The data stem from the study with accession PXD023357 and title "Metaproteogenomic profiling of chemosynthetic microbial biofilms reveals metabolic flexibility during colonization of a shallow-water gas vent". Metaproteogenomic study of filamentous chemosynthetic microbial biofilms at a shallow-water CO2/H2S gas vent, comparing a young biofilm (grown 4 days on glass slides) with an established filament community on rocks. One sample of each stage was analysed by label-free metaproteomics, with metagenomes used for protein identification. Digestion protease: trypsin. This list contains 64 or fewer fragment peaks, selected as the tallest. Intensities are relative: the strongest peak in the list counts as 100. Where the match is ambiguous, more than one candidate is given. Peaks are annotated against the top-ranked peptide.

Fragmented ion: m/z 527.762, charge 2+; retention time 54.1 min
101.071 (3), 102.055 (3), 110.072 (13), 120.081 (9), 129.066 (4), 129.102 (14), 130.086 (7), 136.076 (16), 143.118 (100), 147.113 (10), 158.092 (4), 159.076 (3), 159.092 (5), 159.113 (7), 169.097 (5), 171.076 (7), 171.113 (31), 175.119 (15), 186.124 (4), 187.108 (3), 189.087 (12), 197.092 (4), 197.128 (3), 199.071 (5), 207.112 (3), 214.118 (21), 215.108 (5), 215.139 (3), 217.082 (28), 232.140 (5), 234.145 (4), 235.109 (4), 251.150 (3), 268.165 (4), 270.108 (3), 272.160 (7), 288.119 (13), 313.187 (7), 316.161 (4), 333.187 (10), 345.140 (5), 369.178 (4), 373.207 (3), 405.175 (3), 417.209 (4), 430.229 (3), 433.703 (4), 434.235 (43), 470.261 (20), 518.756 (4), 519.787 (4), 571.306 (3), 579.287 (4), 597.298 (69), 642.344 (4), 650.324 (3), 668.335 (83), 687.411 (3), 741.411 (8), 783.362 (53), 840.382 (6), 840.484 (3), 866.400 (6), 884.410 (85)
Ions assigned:
136.076 → Y immonium
143.118 → a2
158.092 → y1-17
159.076 → int(TG)
171.113 → b2
175.119 → y1
189.087 → int(TD-28)
197.128 → int(IT-18)
199.071 → int(TD-18)
207.112 → int(AY-28)
215.139 → int(IT)
217.082 → int(TD)
232.140 → y2
235.109 → int(AY)
270.108 → int(TDA-18)
272.160 → b3
288.119 → int(TDA)
316.161 → y3-17
333.187 → y3
369.178 → b4-18
417.209 → y4-17
433.703 → y8-18^2+
434.235 → y4
518.756 → p-18^2+
579.287 → y5-18
597.298 → y5
650.324 → y6-18
668.335 → y6
783.362 → y7
866.400 → y8-18
884.410 → y8
Match: GITDAYTTGR (prob. 0.99)
Calculated mass: 1053.5091 Da; Backbone bonds with an ion: 8 of 9; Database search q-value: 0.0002; Observed mass: 1053.509 Da